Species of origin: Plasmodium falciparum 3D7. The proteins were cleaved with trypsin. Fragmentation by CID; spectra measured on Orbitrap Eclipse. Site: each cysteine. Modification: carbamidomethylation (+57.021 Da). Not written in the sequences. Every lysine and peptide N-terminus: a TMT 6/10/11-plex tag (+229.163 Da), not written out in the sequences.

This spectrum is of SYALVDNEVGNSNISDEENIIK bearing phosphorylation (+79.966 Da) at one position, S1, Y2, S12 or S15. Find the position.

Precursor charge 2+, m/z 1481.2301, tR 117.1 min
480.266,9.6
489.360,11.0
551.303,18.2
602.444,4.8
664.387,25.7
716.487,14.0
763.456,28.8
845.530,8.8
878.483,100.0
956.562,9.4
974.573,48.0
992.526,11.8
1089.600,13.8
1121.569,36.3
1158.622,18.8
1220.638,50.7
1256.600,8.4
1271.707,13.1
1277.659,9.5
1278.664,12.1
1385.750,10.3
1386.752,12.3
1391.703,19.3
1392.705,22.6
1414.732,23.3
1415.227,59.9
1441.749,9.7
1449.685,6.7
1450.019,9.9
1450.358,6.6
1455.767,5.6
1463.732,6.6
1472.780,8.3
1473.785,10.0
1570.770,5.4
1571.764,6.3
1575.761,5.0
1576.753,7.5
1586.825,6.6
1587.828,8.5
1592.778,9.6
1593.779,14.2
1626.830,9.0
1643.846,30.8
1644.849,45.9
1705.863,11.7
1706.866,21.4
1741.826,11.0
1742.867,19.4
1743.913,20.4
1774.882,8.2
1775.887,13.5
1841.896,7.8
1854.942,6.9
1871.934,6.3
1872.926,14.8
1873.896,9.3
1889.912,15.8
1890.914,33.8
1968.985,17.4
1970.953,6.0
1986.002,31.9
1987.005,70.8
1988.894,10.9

Modification site S15, peptide SYALVDNEVGNSNIS(+79.97)DEENIIK. The ion evidence from y8 at 1256.600, b13 at 1592.778 and b14 at 1705.863 matches a modified S15 and not a modification on S12. Checked against b6 at 878.483, b8 at 1121.569 and b9 at 1220.638: S15 fits, no fit for Y2. On the basis of b6 at 878.483, b8 at 1121.569 and b9 at 1220.638, the site that fits is S15, not S1.

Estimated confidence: 99%
Annotation: 878.483 b6, 1987.005 y16-H3PO4 13C, 1220.638 b9, 974.573 y6, 1644.849 y13-H3PO4 13C, 1121.569 b8, 1890.914 b16-H3PO4 13C, 1986.002 y16-H3PO4, 1643.846 y13-H3PO4, 763.456 b5, 664.387 b4, 1392.705 b11 13C, 1706.866 b14 13C, 1391.703 b11, 1158.622 y8-H3PO4, 551.303 b3, 1889.912 b16-H3PO4, 1593.779 b13 13C, 716.487 y4, 1089.600 y7, 1775.887 b15-H3PO4 13C, 1271.707 y9-H3PO4, 1386.752 y10-H3PO4 13C, 1278.664 b10 13C, 992.526 b7, 1705.863 b14, 1741.826 y13, 489.360 y2, 1385.750 y10-H3PO4, 1473.785 y11-H3PO4 13C, 480.266 b2, 1592.778 b13, 1277.659 b10, 956.562 y6-H2O, 845.530 y5, 1587.828 y12-H3PO4 13C, 1256.600 y8, 1472.780 y11-H3PO4, 1774.882 b15-H3PO4, 1576.753 b13-NH3 13C, 1586.825 y12-H3PO4, 1571.764 y11 13C, 1570.770 y11, 1575.761 b13-NH3, 602.444 y3